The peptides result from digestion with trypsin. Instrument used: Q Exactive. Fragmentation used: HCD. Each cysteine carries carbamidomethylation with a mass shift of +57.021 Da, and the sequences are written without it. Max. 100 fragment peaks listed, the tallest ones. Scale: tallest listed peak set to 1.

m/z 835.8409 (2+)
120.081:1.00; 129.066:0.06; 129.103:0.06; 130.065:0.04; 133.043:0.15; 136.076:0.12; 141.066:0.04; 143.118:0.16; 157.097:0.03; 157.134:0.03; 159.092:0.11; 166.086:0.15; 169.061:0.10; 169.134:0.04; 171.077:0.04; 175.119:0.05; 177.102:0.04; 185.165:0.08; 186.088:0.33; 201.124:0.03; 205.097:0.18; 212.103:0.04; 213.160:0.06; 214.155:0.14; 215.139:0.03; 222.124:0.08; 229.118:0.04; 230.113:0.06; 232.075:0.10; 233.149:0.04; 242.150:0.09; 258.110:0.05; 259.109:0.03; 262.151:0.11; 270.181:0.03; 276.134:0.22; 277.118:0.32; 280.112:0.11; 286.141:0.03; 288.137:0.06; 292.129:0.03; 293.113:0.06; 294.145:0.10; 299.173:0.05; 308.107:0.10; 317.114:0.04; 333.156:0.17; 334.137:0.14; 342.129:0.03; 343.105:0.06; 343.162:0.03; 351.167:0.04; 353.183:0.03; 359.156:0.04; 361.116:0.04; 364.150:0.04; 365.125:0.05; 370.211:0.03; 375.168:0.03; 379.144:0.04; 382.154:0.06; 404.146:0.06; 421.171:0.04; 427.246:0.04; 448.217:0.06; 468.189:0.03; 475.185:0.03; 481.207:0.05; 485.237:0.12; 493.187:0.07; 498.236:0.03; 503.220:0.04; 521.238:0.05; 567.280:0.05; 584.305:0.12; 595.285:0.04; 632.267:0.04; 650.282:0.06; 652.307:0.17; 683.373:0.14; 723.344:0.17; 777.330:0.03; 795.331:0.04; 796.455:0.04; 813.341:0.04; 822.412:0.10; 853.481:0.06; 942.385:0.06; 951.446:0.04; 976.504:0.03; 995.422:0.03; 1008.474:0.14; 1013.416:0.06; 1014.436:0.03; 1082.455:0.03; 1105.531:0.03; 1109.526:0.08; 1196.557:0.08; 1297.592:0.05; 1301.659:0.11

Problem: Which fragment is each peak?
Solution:
120.08: Imm-F
133.04: Imm-C(cam)
136.08: Imm-Y
166.09: y1
177.10: a2
205.10: b2
276.13: y2-H2O
277.12: y2-NH3
292.13: b3
294.15: y2
333.16: y3-H2O
334.14: y3-NH3
343.11: int. EAC-H2O
351.17: y3
359.16: int. TQE
361.12: int. EAC
364.15: int. YEA
375.17: b4-H2O
379.14: int. ACF
421.17: int. QEY
481.21: y4-NH3
493.19: int. CFGQ
498.24: y4
503.22: b5-H2O
521.24: b5
632.27: b6-H2O
650.28: b6
795.33: b7-H2O
813.34: b7
942.39: b8
995.42: b9-H2O
1013.42: b9

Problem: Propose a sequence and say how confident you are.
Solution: FGSTQEYEACFGQF
Est. probability: 0.99

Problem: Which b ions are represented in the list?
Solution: b2, b3, b5, b6, b7, b8 and b9.

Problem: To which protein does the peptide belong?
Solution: Multifunctional protein CAD (CAD, P27708), residues 2152 to 2165.

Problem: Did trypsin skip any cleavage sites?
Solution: None were missed.